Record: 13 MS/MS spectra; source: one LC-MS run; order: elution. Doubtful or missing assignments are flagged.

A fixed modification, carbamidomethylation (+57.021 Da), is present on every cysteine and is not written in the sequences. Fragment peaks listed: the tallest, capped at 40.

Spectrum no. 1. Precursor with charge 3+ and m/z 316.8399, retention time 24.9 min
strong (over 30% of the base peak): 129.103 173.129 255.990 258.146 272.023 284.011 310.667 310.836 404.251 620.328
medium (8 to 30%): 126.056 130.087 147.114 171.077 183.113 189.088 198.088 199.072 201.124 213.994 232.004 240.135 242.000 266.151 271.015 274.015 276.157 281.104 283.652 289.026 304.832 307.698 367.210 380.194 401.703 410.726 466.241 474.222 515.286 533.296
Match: QSLSEKEK - near certain
Annotation:
147.114: y(1)
276.157: y(2)
404.251: y(3)
533.296: y(4)
620.328: y(5)
310.667: y(5) 2+
367.210: y(6) 2+
410.726: y(7) 2+
401.703: b(7) 2+
129.103: y(1)-H2O
130.087: y(1)-NH3
258.146: y(2)-H2O
515.286: y(4)-H2O
198.088: b(2)-H2O
199.072: b(2)-NH3
310.836: prec-H2O 3+
173.129: int. SL-CO
183.113: int. SL-H2O
201.124: int. SL
474.222: int. SEKE

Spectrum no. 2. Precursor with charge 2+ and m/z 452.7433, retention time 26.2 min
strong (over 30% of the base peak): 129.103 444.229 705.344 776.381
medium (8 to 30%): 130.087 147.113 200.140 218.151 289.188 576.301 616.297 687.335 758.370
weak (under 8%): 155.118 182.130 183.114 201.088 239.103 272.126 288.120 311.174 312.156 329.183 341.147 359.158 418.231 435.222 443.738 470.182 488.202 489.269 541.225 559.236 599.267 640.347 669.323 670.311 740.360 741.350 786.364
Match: KAESAEAAK - near certain
Annotation:
147.113: y(1)
218.151: y(2)
289.188: y(3)
418.231: y(4)
489.269: y(5)
576.301: y(6)
705.344: y(7)
776.381: y(8)
200.140: b(2)
329.183: b(3)
616.297: b(6)
687.335: b(7)
758.370: b(8)
129.103: y(1)-H2O
130.087: y(1)-NH3
182.130: b(2)-H2O
183.114: b(2)-NH3
311.174: b(3)-H2O
312.156: b(3)-NH3
599.267: b(6)-NH3
669.323: b(7)-H2O
670.311: b(7)-NH3
740.360: b(8)-H2O
741.350: b(8)-NH3
443.738: prec-H2O 2+
444.229: prec-NH3 2+
201.088: int. AE
272.126: int. AEA
288.120: int. AES
359.158: int. AESA

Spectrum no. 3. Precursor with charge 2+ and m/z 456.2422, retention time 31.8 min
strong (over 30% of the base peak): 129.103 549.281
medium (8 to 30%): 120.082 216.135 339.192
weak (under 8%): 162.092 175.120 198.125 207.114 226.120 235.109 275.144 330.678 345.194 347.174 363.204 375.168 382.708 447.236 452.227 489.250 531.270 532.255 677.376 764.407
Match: FSKPGGYR - near certain
Annotation:
175.120: y(1)
452.227: y(4)
549.281: y(5)
275.144: y(5) 2+
677.376: y(6)
339.192: y(6) 2+
764.407: y(7)
382.708: y(7) 2+
235.109: b(2)
363.204: b(3)
532.255: y(5)-NH3
330.678: y(6)-NH3 2+
345.194: b(3)-H2O
207.114: a(2)
447.236: prec-H2O 2+
198.125: int. SK-H2O
216.135: int. SK
375.168: int. PGGY
120.082: imm(F)

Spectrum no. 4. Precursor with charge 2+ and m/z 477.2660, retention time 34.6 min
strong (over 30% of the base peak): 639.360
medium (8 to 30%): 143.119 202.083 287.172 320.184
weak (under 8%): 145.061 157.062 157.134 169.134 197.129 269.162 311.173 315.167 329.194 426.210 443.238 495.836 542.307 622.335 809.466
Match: SGGIPVNGPR - near certain
Annotation:
329.194: y(3)
443.238: y(4)
542.307: y(5)
639.360: y(6)
320.184: y(6) 2+
809.466: y(8)
145.061: b(2)
202.083: b(3)
315.167: b(4)
426.210: y(4)-NH3
622.335: y(6)-NH3
287.172: a(4)
169.134: int. PV-CO
197.129: int. PV
311.173: int. PVN

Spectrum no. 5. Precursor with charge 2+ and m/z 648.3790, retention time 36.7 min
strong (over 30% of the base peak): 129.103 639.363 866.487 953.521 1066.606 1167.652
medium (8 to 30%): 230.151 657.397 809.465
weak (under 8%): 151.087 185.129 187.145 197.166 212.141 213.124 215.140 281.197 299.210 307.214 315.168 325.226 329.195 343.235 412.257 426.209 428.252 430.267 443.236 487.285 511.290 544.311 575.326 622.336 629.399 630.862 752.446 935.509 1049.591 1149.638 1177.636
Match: KTLSGGIPVNGPR - near certain
Annotation:
329.195: y(3)
443.236: y(4)
639.363: y(6)
752.446: y(7)
809.465: y(8)
866.487: y(9)
953.521: y(10)
1066.606: y(11)
1167.652: y(12)
230.151: b(2)
343.235: b(3)
430.267: b(4)
487.285: b(5)
544.311: b(6)
657.397: b(7)
426.209: y(4)-NH3
622.336: y(6)-NH3
935.509: y(10)-H2O
1149.638: y(12)-H2O
575.326: y(12)-H2O 2+
212.141: b(2)-H2O
213.124: b(2)-NH3
325.226: b(3)-H2O
412.257: b(4)-H2O
629.399: a(7)
187.145: int. TL-CO
215.140: int. TL
315.168: int. LSGG

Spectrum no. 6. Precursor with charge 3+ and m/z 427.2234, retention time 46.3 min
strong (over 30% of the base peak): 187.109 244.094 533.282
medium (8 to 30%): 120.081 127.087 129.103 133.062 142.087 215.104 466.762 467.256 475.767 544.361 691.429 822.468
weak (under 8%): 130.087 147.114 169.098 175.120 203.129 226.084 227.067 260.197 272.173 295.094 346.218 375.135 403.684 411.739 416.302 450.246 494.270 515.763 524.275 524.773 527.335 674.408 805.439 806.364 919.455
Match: DVDQMFQRKL - near certain
Annotation:
260.197: y(2)
416.302: y(3)
544.361: y(4)
691.429: y(5)
346.218: y(5) 2+
822.468: y(6)
411.739: y(6) 2+
475.767: y(7) 2+
533.282: y(8) 2+
215.104: b(2)
527.335: y(4)-NH3
674.408: y(5)-NH3
805.439: y(6)-NH3
467.256: y(7)-NH3 2+
524.275: y(8)-H2O 2+
524.773: y(8)-NH3 2+
187.109: a(2)
244.094: int. DQ
375.135: int. DQM
120.081: imm(F)

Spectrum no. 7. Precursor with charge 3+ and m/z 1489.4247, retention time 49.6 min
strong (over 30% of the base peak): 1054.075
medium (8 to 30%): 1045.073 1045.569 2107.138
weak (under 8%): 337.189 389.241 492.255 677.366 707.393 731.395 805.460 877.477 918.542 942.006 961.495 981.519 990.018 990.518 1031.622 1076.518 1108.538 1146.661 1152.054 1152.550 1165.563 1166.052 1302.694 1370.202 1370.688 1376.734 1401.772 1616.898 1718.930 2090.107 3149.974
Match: [+42.0106]-GSTVKSHTKGIWMWCVPHPKKPEHTLVLLDTEGLGDIEK - toss-up
Annotation:
389.241: y(3)
731.395: y(7)
961.495: y(9)
1076.518: y(10)
1302.694: y(12)
1401.772: y(13)
990.018: y(18) 2+
2107.138: y(19)
1054.075: y(19) 2+
2090.107: y(36) 2+
981.519: y(18)-NH3 2+
1045.073: y(19)-H2O 2+
1045.569: y(19)-NH3 2+
677.366: int. PEHTLV
990.518: y(18) 2+ isotope

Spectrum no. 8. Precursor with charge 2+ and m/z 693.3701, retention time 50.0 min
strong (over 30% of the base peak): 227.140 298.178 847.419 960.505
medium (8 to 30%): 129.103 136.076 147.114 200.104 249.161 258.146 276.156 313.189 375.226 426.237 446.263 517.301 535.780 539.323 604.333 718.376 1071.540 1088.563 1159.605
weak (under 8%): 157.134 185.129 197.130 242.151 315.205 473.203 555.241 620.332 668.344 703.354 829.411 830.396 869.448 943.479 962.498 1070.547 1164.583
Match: [+42.0106]-ALAQIENSAAVEK - near certain
Annotation:
147.114: y(1)
276.156: y(2)
375.226: y(3)
446.263: y(4)
517.301: y(5)
604.333: y(6)
718.376: y(7)
847.419: y(8)
960.505: y(9)
1088.563: y(10)
1159.605: y(11)
227.140: b(2)
298.178: b(3)
426.237: b(4)
539.323: b(5)
869.448: b(8)
129.103: y(1)-H2O
258.146: y(2)-H2O
829.411: y(8)-H2O
830.396: y(8)-NH3
943.479: y(9)-NH3
1070.547: y(10)-H2O
1071.540: y(10)-NH3
535.780: y(10)-H2O 2+
157.134: int. LA-CO
185.129: int. LA
200.104: int. AQ
242.151: int. QI
313.189: int. LAQ

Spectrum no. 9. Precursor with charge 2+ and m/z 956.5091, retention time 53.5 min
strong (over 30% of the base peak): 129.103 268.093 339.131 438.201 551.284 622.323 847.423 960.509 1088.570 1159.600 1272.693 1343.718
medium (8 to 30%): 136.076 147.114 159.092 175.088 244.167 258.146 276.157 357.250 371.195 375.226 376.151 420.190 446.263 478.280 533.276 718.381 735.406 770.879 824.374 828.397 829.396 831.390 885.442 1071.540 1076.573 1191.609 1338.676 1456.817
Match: [+42.0106]-ENAVLALAQIENSAAVEK - near certain
Annotation:
147.114: y(1)
276.157: y(2)
375.226: y(3)
446.263: y(4)
718.381: y(7)
847.423: y(8)
960.509: y(9)
1088.570: y(10)
1159.600: y(11)
1272.693: y(12)
1343.718: y(13)
1456.817: y(14)
129.103: y(1)-H2O
258.146: y(2)-H2O
829.396: y(8)-H2O
1071.540: y(10)-NH3
268.093: b(2)-H2O
339.131: b(3)-H2O
438.201: b(4)-H2O
551.284: b(5)-H2O
622.323: b(6)-H2O
735.406: b(7)-H2O
371.195: int. QIE

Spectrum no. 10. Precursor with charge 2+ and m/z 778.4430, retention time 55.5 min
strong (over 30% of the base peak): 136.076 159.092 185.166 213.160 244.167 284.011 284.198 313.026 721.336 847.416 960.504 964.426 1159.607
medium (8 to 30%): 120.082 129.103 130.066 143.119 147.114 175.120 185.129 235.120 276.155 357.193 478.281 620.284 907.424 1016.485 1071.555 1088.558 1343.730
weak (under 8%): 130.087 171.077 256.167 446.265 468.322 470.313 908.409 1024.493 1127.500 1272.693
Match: VLALAQIENSAAVEK - near certain
Annotation:
147.114: y(1)
276.155: y(2)
446.265: y(4)
847.416: y(8)
960.504: y(9)
1088.558: y(10)
1159.607: y(11)
1272.693: y(12)
1343.730: y(13)
213.160: b(2)
284.198: b(3)
468.322: b(5)
129.103: y(1)-H2O
130.087: y(1)-NH3
1071.555: y(10)-NH3
185.166: a(2)
256.167: int. ALA

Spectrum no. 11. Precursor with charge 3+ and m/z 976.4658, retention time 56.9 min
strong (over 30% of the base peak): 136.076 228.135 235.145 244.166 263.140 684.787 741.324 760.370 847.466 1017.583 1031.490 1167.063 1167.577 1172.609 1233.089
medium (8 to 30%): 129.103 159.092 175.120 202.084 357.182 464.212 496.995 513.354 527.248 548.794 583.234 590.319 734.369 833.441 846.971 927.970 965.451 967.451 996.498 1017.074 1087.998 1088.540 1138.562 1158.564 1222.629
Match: VYNSMGTINQQAMDQLHYVTELTDR - very likely
Annotation:
175.120: y(1)
734.369: y(6)
833.441: y(7)
996.498: y(8)
1031.490: y(17) 2+
1138.562: y(19) 2+
1167.063: y(20) 2+
263.140: b(2)
464.212: b(4)
965.451: y(16)-H2O 2+
1158.564: y(20)-NH3 2+
235.145: a(2)
136.076: imm(Y)

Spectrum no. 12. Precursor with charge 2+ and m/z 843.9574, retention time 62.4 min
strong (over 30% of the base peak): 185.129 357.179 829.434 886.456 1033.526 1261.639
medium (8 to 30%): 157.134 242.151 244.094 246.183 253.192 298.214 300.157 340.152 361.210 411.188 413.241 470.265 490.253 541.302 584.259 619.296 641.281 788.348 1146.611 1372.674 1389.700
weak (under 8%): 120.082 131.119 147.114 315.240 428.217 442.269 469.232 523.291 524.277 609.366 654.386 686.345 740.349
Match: ALLQDIFGPLEEDVK - near certain
Annotation:
147.114: y(1)
246.183: y(2)
361.210: y(3)
490.253: y(4)
619.296: y(5)
829.434: y(7)
886.456: y(8)
1033.526: y(9)
1146.611: y(10)
1261.639: y(11)
1389.700: y(12)
185.129: b(2)
298.214: b(3)
541.302: b(5)
654.386: b(6)
1372.674: y(12)-NH3
686.345: y(12)-H2O 2+
523.291: b(5)-H2O
524.277: b(5)-NH3
157.134: a(2)
242.151: int. LQ
244.094: int. QD
357.179: int. LQD
469.232: int. PLEE
470.265: int. LLQD
584.259: int. PLEED
120.082: imm(F)

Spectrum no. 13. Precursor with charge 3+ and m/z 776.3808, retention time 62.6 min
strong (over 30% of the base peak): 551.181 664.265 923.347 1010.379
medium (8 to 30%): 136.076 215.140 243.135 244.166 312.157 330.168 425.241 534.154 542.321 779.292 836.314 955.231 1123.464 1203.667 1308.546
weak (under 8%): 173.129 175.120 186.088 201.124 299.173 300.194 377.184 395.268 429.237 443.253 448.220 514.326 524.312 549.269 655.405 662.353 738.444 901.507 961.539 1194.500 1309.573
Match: LESLVLTYVNAISSGDLPCM[+15.9949]E - very likely
Annotation:
243.135: b(2)
330.168: b(3)
443.253: b(4)
542.321: b(5)
655.405: b(6)
1203.667: b(11)
312.157: b(3)-H2O
425.241: b(4)-H2O
524.312: b(5)-H2O
738.444: b(7)-H2O
901.507: b(8)-H2O
215.140: a(2)
514.326: a(5)
299.173: int. NAI
300.194: int. SLV
377.184: int. YVN
429.237: int. ESLV
448.220: int. YVNA
136.076: imm(Y)

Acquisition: The sample under study is from Homo sapiens. The peptide ions were fragmented by HCD.